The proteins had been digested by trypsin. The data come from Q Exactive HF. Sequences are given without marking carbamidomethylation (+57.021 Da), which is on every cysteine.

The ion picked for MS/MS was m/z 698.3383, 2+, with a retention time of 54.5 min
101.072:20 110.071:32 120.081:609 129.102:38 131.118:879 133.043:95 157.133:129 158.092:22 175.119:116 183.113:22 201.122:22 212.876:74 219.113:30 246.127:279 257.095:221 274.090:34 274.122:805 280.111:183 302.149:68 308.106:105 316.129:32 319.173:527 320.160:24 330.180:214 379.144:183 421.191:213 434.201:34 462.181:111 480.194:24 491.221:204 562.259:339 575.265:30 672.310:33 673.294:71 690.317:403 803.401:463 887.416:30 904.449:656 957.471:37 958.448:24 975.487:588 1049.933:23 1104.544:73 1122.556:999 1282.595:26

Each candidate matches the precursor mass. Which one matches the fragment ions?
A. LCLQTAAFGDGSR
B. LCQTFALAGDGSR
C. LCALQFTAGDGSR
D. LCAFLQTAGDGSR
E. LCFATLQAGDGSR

E, namely LCFATLQAGDGSR. The number of matched b and y ions is 7 for A, 8 for B, 8 for C, 9 for D and 13 for E.

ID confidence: almost certain
Peak assignments: Q immonium 101.072 | F immonium 120.081 | C(cam) immonium 133.043 | y1-NH3 158.092 | y1 175.119 | int FA 219.113 | a2 246.127 | b2 274.122 | int CF-CO 280.111 | y3-NH3 302.149 | int CF 308.106 | y3 319.173 | int FAT 320.160 | int CFA 379.144 | b3 421.191 | y4 434.201 | int CFAT 480.194 | y5 491.221 | y6 562.259 | b5-H2O 575.265 | y7-H2O 672.310 | y7-NH3 673.294 | y7 690.317 | y8 803.401 | y9-NH3 887.416 | y9 904.449 | y10-H2O 957.471 | y10 975.487 | y11-H2O 1104.544 | y11 1122.556 | y12 1282.595